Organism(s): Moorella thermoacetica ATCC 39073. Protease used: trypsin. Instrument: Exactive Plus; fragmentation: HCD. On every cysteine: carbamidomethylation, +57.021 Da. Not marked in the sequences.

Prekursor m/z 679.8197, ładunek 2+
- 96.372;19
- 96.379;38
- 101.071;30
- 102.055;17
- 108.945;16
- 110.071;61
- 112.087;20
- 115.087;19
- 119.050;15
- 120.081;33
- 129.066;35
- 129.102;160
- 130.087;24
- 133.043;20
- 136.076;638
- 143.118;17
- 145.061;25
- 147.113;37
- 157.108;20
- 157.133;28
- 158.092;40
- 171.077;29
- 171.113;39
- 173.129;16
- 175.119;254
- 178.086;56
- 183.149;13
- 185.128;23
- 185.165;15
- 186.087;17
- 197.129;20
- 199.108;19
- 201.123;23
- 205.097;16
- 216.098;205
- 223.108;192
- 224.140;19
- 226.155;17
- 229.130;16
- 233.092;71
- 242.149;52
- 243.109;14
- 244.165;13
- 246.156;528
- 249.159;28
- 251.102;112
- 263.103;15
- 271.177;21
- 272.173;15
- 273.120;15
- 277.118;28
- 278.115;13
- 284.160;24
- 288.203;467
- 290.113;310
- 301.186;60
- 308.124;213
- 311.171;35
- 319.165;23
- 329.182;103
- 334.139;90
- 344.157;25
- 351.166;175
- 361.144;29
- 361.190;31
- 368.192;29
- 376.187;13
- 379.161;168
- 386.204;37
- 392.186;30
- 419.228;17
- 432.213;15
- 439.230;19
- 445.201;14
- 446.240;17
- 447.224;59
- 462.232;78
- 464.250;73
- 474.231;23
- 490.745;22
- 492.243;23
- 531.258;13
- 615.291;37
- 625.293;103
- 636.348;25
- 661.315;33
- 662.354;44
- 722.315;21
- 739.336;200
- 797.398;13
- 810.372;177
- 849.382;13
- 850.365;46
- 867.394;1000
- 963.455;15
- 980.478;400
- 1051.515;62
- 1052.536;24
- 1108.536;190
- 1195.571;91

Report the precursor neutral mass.
With 1.00728 as the proton mass, (m/z − 1.00728) × 2 = 1357.625 Da.

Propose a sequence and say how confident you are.
YSGALGANYTDAR
ID confidence: confident, 99%

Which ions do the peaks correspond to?
- y8, 867.394
- Y immonium, 136.076
- y2, 246.156
- y9, 980.478
- b3-H2O, 290.113
- y1, 175.119
- b3, 308.124
- internal-SGA, 216.098
- y6, 739.336
- a2, 223.108
- y11, 1108.536
- y7, 810.372
- a4, 351.166
- b4, 379.161
- b2, 251.102
- y5, 625.293
- internal-SGAL, 329.182
- y12, 1195.571
- y4, 462.232
- a5, 464.250
- b2-H2O, 233.092
- y10, 1051.515
- internal-GAL, 242.149
- y8-NH3, 850.365
- y1-NH3, 158.092
- internal-LG, 171.113
- internal-GA, 129.066
- internal-GA-CO, 101.071
- internal-AL-CO, 157.133
- y3-NH3, 344.157
- internal-SG, 145.061
- b5, 492.243
- internal-AL, 185.128
- b5-H2O, 474.231
- y9 2+, 490.745
- y6-NH3, 722.315
- R-NH3 immonium, 112.087
- y1-H2O, 157.108
- internal-LG-CO, 143.118
- internal-AN, 186.087
- y2-NH3, 229.130
- y9-NH3, 963.455
- y4-NH3, 445.201
- internal-GAN, 243.109
- y8-H2O, 849.382
- internal-NY, 278.115
- b6-H2O, 531.258

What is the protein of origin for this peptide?
Proline--tRNA ligase (proS, Q2RJN1), residues 417 to 429.

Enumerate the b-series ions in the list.
b2, b3, b4 and b5.

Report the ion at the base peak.
At m/z 867.394: y8, corresponding to the last 8 residues (GANYTDAR), charge 1+.

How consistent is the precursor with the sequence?
Against the calculated m/z of 679.8204, the error is -1.0 ppm.